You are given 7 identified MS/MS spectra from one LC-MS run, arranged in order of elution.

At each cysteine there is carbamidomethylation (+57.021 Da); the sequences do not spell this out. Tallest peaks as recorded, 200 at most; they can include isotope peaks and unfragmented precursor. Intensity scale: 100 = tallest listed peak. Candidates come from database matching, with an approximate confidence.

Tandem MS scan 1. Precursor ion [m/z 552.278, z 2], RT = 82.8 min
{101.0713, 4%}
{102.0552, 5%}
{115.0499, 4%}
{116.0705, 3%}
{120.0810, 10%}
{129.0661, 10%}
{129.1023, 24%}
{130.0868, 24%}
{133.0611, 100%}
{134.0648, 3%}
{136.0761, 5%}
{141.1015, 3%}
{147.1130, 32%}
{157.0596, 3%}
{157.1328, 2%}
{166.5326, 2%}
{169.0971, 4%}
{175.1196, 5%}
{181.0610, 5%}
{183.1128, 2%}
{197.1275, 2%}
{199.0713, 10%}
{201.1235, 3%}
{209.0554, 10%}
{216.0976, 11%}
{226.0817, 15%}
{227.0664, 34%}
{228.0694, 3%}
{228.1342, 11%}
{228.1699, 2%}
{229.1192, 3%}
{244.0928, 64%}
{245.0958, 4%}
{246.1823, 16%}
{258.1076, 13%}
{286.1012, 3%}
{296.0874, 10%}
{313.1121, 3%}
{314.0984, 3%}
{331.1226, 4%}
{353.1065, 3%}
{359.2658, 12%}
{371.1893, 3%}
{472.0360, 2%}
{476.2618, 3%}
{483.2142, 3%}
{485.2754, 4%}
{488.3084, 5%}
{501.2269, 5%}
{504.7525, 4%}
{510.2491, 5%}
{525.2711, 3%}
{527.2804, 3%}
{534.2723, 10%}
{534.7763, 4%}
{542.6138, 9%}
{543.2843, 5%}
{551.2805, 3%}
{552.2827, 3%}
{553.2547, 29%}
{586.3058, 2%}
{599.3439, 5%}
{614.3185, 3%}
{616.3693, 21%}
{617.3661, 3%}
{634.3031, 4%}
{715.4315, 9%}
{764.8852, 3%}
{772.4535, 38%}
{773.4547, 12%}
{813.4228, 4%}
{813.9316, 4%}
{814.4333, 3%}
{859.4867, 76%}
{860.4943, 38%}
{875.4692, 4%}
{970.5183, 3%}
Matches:
#1 DQSGVQELVK at M+1 | 90%
Identified fragments:
147.1130 y1 +K
246.1823 y2 +V
359.2658 y3 +L
488.3084 y4 +E
616.3693 y5 +Q
715.4315 y6 +V
772.4535 y7 +G
859.4867 y8 +S
244.0928 b2 +DQ
331.1226 b3 +S
129.1023 y1-H2O
130.0868 y1-NH3
228.1699 y2-H2O
599.3439 y5-NH3
970.5183 y9-NH3
485.2754 y9-H2O++
226.0817 b2-H2O
227.0664 b2-NH3
313.1121 b3-H2O
314.0984 b3-NH3
216.0976 a2
543.2843 precursor-NH3++
228.1342 int. VQ
258.1076 int. QE
101.0713 Q immonium
102.0552 E immonium
228.0694 b2-NH3 13C
245.0958 b2 13C
773.4547 y7 13C
860.4943 y8 13C

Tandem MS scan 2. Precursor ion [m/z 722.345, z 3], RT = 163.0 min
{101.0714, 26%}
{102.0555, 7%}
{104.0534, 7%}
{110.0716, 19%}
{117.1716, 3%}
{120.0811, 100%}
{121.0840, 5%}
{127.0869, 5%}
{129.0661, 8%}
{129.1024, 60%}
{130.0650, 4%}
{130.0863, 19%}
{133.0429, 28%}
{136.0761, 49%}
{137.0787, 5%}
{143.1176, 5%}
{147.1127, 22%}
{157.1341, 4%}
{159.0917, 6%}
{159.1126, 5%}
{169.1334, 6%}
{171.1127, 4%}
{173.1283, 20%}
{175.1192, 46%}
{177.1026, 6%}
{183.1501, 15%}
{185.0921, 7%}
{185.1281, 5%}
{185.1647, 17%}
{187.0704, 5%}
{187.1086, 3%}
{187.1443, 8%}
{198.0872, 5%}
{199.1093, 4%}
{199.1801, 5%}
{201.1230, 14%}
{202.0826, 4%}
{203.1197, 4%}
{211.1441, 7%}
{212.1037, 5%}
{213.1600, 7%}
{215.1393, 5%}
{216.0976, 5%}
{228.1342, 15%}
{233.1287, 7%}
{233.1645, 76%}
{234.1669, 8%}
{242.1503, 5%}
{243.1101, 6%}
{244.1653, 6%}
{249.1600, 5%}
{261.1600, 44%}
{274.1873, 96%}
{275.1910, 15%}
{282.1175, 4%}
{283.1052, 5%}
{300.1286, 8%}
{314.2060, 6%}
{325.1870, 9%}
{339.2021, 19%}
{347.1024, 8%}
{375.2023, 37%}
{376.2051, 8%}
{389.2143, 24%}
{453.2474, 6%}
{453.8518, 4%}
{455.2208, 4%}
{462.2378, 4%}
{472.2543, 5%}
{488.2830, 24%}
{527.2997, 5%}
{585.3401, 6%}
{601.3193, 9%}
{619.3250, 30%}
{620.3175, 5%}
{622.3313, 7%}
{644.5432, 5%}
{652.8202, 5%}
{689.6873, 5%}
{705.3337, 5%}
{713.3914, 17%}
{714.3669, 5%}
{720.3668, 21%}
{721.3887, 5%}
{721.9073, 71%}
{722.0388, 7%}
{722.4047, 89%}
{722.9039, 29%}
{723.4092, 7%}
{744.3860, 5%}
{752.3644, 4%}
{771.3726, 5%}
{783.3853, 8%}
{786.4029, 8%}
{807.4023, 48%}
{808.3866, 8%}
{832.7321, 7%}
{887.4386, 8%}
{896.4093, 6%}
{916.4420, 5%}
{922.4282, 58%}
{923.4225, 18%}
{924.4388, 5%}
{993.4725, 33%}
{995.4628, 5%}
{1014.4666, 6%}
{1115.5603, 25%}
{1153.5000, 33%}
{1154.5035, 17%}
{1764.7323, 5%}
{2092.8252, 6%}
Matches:
#1 FINPIQNGQCADSTMVDVR | 99%
Identified fragments:
175.1192 y1 +R
274.1873 y2 +V
389.2143 y3 +D
488.2830 y4 +V
619.3250 y5 +M
720.3668 y6 +T
807.4023 y7 +S
922.4282 y8 +D
993.4725 y9 +A
1153.5000 y10 +C
261.1600 b2 +FI
375.2023 b3 +N
472.2543 b4 +P
585.3401 b5 +I
713.3914 b6 +Q
233.1645 a2
183.1501 int. PI-CO
187.0704 int. AD
211.1441 int. PI
212.1037 int. NP
228.1342 int. IN
242.1503 int. IQ
243.1101 int. QN
300.1286 int. QNG
325.1870 int. INP
339.2021 int. PIQ
347.1024 int. CAD
453.2474 int. NPIQ
101.0714 Q immonium
104.0534 M immonium
120.0811 F immonium
133.0429 C(cam) immonium
121.0840 F immonium 13C
234.1669 a2 13C
275.1910 y2 13C
376.2051 b3 13C
1154.5035 y10 13C

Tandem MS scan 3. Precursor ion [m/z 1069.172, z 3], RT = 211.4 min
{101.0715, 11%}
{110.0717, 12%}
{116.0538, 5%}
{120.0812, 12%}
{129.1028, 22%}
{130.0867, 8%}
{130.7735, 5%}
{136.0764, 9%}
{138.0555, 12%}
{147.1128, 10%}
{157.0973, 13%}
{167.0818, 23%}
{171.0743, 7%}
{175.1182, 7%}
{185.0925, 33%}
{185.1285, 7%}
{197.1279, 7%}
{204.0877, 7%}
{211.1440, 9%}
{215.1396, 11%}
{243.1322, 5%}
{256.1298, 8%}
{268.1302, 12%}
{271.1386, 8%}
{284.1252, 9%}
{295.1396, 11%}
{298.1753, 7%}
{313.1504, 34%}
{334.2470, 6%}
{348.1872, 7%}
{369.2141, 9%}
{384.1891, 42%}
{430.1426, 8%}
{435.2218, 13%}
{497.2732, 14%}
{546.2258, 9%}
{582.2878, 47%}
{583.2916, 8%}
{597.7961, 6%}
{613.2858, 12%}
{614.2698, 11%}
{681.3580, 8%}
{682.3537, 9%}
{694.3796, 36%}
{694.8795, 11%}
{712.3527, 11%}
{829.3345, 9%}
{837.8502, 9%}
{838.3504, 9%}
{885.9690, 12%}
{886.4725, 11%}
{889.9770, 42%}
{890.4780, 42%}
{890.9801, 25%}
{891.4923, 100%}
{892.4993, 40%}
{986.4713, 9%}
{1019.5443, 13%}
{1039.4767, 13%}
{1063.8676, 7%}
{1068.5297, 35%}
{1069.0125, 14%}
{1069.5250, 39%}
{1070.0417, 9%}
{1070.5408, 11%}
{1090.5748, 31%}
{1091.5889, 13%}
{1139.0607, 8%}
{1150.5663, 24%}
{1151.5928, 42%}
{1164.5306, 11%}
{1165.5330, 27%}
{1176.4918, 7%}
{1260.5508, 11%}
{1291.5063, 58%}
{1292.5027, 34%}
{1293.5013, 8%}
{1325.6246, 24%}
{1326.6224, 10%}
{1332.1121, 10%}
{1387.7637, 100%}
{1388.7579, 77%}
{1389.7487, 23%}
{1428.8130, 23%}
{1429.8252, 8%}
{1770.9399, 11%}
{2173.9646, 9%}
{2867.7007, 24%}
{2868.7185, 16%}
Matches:
#1 [+43.0058]-TPSTMENDSSNLDPSQAPSLAQPLVFSNSK | 90%
Identified fragments:
147.1128 y1 +K
348.1872 y3 +NS
435.2218 y4 +S
582.2878 y5 +F
681.3580 y6 +V
891.4923 y8 +PL
1019.5443 y9 +Q
1090.5748 y10 +A
1387.7637 y13 +PSL
694.3796 y13++
1770.9399 y17
885.9690 y17++
129.1028 y1-H2O
130.0867 y1-NH3
256.1298 int. APS
295.1396 int. PSQ-H2O
298.1753 int. PSL
313.1504 int. PSQ
369.2141 int. APSL
384.1891 int. PSQA
497.2732 int. PSLAQ
546.2258 int. PSTME
101.0715 Q immonium
120.0812 F immonium
583.2916 y5 13C
694.8795 y13++ 13C
886.4725 y17++ 13C
892.4993 y8 13C
1388.7579 y13 13C

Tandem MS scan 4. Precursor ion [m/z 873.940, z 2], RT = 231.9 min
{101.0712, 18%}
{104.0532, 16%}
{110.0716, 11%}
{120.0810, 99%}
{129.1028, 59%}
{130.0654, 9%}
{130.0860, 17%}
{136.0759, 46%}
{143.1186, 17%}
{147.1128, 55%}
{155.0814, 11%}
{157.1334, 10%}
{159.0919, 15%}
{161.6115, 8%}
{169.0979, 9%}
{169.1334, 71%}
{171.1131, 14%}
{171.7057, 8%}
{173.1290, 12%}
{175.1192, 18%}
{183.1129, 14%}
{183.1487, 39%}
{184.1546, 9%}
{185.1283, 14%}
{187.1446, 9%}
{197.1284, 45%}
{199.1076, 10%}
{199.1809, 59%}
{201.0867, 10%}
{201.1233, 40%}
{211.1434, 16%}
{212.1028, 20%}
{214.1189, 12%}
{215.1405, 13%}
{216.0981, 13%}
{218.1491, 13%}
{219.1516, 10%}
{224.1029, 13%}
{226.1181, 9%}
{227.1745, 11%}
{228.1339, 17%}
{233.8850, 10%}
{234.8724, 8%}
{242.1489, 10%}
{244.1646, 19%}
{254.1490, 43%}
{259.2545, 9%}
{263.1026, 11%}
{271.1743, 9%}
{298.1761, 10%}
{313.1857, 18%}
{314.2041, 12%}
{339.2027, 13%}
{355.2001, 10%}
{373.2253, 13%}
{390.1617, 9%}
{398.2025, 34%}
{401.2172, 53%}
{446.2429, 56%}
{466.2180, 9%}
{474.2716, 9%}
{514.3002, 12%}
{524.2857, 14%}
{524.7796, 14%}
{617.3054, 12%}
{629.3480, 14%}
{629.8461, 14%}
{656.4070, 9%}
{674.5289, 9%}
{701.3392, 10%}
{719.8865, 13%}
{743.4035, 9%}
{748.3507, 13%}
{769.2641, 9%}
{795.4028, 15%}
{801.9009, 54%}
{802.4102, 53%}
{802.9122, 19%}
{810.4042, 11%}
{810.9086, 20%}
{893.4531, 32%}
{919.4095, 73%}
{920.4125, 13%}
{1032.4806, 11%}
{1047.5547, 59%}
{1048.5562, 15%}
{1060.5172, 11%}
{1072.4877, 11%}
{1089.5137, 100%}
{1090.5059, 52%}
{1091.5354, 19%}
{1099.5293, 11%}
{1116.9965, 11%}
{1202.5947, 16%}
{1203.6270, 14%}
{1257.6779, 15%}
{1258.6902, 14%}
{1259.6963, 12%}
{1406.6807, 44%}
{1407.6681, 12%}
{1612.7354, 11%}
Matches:
#1 [+43.0058]-TPVGFIGLGNMGNPMAK | 99%
Identified fragments:
147.1128 y1 +K
218.1491 y2 +A
446.2429 y4 +PM
617.3054 y6 +GN
748.3507 y7 +M
919.4095 y9 +GN
1032.4806 y10 +L
1089.5137 y11 +G
1202.5947 y12 +I
1406.6807 y14 +GF
801.9009 y16++ +PV
398.2025 b4
129.1028 y1-H2O
130.0860 y1-NH3
201.1233 y2-NH3
1072.4877 y11-NH3
224.1029 b2-H2O
214.1189 a2
313.1857 a3
228.1339 int. GLG
254.1490 int. PVG
401.2172 int. PVGF
514.3002 int. PVGFI
104.0532 M immonium
120.0810 F immonium
920.4125 y9 13C

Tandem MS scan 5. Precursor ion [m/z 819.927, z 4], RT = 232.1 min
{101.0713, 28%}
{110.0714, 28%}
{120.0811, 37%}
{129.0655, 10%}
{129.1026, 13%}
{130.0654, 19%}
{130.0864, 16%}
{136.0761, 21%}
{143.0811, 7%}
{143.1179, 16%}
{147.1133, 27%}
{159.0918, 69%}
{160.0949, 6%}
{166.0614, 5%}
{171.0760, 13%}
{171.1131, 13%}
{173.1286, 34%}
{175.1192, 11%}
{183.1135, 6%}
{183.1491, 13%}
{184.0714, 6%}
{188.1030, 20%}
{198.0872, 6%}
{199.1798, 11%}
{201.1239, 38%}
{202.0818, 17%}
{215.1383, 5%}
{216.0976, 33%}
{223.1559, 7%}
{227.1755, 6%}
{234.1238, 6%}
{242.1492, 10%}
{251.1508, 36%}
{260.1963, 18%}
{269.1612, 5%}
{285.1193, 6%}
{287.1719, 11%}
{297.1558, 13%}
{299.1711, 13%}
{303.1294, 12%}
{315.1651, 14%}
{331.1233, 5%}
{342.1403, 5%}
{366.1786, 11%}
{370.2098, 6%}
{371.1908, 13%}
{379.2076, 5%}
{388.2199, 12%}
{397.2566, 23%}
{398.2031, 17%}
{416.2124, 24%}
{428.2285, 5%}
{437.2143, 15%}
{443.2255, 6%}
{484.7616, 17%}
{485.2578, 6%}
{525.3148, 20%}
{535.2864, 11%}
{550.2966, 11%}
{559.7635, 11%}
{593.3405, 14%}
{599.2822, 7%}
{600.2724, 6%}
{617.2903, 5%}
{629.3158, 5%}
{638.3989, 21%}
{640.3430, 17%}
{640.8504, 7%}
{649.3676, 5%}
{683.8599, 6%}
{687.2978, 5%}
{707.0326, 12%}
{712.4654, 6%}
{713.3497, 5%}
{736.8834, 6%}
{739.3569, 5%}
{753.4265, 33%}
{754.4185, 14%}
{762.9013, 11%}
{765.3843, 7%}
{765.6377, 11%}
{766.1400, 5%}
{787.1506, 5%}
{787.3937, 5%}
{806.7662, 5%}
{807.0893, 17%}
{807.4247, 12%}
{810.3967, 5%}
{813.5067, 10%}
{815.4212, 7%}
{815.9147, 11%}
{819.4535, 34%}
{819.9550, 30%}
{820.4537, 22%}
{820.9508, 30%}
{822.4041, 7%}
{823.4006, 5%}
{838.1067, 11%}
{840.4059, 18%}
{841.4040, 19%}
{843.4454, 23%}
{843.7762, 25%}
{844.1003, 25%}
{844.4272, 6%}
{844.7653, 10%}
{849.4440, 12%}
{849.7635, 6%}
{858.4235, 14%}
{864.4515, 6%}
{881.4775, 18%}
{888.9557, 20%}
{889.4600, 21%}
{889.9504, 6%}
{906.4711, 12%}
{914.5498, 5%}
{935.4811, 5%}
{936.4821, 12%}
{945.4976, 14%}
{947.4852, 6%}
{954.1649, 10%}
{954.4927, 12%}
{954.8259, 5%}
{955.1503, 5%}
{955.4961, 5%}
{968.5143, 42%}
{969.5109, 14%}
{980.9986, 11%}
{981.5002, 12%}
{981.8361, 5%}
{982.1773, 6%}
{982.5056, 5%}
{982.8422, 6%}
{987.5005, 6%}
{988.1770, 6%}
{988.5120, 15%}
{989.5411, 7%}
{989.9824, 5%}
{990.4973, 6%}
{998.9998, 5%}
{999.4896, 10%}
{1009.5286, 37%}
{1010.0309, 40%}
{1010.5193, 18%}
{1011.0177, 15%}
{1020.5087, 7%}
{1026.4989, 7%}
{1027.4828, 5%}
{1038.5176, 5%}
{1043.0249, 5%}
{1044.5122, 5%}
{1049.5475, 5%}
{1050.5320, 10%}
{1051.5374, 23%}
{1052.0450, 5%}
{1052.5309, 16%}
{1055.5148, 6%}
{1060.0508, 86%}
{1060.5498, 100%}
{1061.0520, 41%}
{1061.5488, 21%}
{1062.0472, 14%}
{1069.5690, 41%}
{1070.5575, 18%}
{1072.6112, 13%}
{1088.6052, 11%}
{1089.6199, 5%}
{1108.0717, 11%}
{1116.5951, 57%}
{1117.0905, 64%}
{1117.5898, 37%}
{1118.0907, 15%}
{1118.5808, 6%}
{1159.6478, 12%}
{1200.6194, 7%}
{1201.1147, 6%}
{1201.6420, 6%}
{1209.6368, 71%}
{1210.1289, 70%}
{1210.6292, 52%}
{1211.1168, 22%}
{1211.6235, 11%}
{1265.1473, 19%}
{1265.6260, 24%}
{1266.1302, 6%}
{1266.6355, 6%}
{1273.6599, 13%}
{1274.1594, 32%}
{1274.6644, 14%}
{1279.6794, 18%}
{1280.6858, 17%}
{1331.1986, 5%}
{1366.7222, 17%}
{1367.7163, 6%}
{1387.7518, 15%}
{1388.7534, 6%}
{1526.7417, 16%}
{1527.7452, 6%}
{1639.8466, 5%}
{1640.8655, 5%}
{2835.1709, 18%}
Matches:
#1 LSNTGSGLQWLTGALHLCSPLTSQDIQHLK at M+1 | 90%
Identified fragments:
147.1133 y1 +K
260.1963 y2 +L
397.2566 y3 +H
525.3148 y4 +Q
638.3989 y5 +I
753.4265 y6 +D
881.4775 y7 +Q
968.5143 y8 +S
484.7616 y8++
1069.5690 y9 +T
535.2864 y9++
1279.6794 y11 +PL
640.3430 y11++
1366.7222 y12 +S
683.8599 y12++
1526.7417 y13 +C
1639.8466 y14 +L
888.9557 y15++ +H
945.4976 y16++ +L
1009.5286 y18++ +GA
1060.0508 y19++ +T
707.0326 y19+++
1116.5951 y20++ +L
1209.6368 y21++ +W
806.7662 y21+++
1273.6599 y22++ +Q
849.4440 y22+++
954.1649 y26+++
201.1239 b2 +LS
315.1651 b3 +N
416.2124 b4 +T
617.2903 b7 +GSG
858.4235 b9 +LQ
1044.5122 b10 +W
998.9998 b19++
129.1026 y1-H2O
130.0864 y1-NH3
864.4515 y7-NH3
1051.5374 y9-H2O
936.4821 y16-H2O++
1108.0717 y20-NH3++
1200.6194 y21-H2O++
1265.1473 y22-NH3++
183.1135 b2-H2O
297.1558 b3-H2O
398.2031 b4-H2O
599.2822 b7-H2O
600.2724 b7-NH3
713.3497 b8-NH3
840.4059 b9-H2O
841.4040 b9-NH3
1026.4989 b10-H2O
1027.4828 b10-NH3
989.9824 b19-H2O++
990.4973 b19-NH3++
1038.5176 b20-H2O++
173.1286 a2
287.1719 a3
388.2199 a4
815.4212 precursor-NH3++++
129.0655 int. GA
143.1179 int. GL-CO
171.1131 int. GL
184.0714 int. SN-H2O
188.1030 int. NT-CO
198.0872 int. NT-H2O
202.0818 int. SN
215.1383 int. LT
216.0976 int. NT
223.1559 int. LH-CO
242.1492 int. LQ
251.1508 int. LH
285.1193 int. SNT-H2O
299.1711 int. GLQ
303.1294 int. SNT
331.1233 int. SQD
379.2076 int. IQH
428.2285 int. LQW
101.0713 Q immonium
110.0714 H immonium
159.0918 W immonium
160.0949 W immonium 13C
640.8504 y11++ 13C
889.4600 y15++ 13C
954.4927 y26+++ 13C
954.8259 y26+++ 13C2
969.5109 y8 13C
1010.0309 y18++ 13C
1060.5498 y19++ 13C
1061.0520 y19++ 13C2
1061.5488 y19++ 13C3
1117.0905 y20++ 13C
1117.5898 y20++ 13C2
1118.0907 y20++ 13C3
1201.1147 y21-H2O++ 13C
1210.1289 y21++ 13C
1210.6292 y21++ 13C2
1274.1594 y22++ 13C
1274.6644 y22++ 13C2
1280.6858 y11 13C
1367.7163 y12 13C
1527.7452 y13 13C

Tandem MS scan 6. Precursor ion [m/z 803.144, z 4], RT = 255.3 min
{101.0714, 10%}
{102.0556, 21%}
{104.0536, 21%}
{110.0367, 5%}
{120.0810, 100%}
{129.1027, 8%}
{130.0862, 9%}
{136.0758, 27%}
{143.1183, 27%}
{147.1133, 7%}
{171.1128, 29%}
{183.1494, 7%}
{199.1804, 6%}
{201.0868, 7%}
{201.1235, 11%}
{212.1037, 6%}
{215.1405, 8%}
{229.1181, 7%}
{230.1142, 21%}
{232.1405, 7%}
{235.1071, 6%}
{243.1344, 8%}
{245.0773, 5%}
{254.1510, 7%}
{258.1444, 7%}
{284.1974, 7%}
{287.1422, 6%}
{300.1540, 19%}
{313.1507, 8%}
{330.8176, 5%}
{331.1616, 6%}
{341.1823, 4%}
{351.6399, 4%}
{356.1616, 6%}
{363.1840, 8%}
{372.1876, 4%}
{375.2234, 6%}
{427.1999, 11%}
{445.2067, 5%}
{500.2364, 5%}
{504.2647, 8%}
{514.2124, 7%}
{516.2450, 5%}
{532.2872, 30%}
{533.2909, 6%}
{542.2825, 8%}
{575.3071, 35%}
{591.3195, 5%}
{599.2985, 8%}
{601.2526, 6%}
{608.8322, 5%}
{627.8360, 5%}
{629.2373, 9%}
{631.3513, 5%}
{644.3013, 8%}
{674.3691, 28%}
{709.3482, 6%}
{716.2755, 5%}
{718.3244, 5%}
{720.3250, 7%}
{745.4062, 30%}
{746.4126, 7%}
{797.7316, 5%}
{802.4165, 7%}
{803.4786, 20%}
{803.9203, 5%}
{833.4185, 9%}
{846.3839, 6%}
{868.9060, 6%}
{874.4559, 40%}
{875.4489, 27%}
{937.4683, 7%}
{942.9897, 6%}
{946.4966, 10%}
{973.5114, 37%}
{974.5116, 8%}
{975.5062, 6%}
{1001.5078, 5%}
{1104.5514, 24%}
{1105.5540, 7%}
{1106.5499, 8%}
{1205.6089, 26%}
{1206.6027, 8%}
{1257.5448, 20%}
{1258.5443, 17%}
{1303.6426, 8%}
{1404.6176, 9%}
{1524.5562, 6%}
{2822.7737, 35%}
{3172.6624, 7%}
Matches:
#1 GILEESPSEAEDFISGITQTMVEAVAEVEK at M+1 | 90%
Identified fragments:
147.1133 y1 +K
375.2234 y3 +VE
504.2647 y4 +E
575.3071 y5 +A
674.3691 y6 +V
745.4062 y7 +A
874.4559 y8 +E
973.5114 y9 +V
1104.5514 y10 +M
1205.6089 y11 +T
171.1128 b2 +GI
284.1974 b3 +L
542.2825 b5 +EE
1257.5448 b12
1404.6176 b13 +F
129.1027 y1-H2O
130.0862 y1-NH3
258.1444 y2-H2O
709.3482 y13-NH3++
143.1183 a2
201.0868 int. EA
201.1235 int. IS
212.1037 int. TQ-H2O
215.1405 int. IT
229.1181 int. VE
230.1142 int. TQ
243.1344 int. LE
245.0773 int. ED
300.1540 int. VEA
313.1507 int. TQT-H2O
331.1616 int. TQT
514.2124 int. PSEAE
629.2373 int. PSEAED
101.0714 Q immonium
102.0556 E immonium
104.0536 M immonium
120.0810 F immonium
746.4126 y7 13C
974.5116 y9 13C
975.5062 y9 13C2
1105.5540 y10 13C
1106.5499 y10 13C2
1206.6027 y11 13C
1258.5443 b12 13C

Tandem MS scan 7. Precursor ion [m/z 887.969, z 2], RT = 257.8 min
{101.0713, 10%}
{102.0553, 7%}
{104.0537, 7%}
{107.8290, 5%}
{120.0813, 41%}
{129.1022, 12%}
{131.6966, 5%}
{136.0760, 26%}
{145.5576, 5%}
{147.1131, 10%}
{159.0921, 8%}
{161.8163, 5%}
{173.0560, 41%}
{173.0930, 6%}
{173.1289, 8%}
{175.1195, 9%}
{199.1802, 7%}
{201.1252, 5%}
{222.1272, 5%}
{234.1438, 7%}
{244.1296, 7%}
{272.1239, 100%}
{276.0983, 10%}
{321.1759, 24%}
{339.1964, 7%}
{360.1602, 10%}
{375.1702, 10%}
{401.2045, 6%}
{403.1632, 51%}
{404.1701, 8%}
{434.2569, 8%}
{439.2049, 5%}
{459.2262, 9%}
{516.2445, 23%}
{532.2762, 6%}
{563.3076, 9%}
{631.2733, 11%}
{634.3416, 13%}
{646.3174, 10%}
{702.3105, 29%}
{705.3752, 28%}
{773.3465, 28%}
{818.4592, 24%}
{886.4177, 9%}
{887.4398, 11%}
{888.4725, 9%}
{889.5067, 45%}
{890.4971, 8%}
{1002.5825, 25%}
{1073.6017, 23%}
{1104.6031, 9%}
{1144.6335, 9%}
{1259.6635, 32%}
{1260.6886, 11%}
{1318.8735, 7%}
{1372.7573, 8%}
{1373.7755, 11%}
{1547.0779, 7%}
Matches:
#1 [+43.0058]-EVMLDAALALAAEISSK | 99%
Identified fragments:
147.1131 y1 +K
234.1438 y2 +S
321.1759 y3 +S
434.2569 y4 +I
563.3076 y5 +E
634.3416 y6 +A
705.3752 y7 +A
818.4592 y8 +L
1002.5825 y10 +LA
1073.6017 y11 +A
1144.6335 y12 +A
1259.6635 y13 +D
1372.7573 y14 +L
173.0560 b1 +[+43.0058]-E
272.1239 b2 +V
403.1632 b3 +M
516.2445 b4 +L
631.2733 b5 +D
702.3105 b6 +A
773.3465 b7 +A
129.1022 y1-H2O
244.1296 a2
375.1702 a3
360.1602 int. MLD
401.2045 int. AEIS
459.2262 int. VMLD
102.0553 E immonium
104.0537 M immonium
404.1701 b3 13C

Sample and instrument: Sample species: Homo sapiens. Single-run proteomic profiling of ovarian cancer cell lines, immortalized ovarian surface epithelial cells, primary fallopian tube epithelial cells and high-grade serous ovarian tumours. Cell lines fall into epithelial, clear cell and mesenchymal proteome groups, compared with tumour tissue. The protein sample was treated with trypsin for digestion. How were the ions fragmented? By HCD.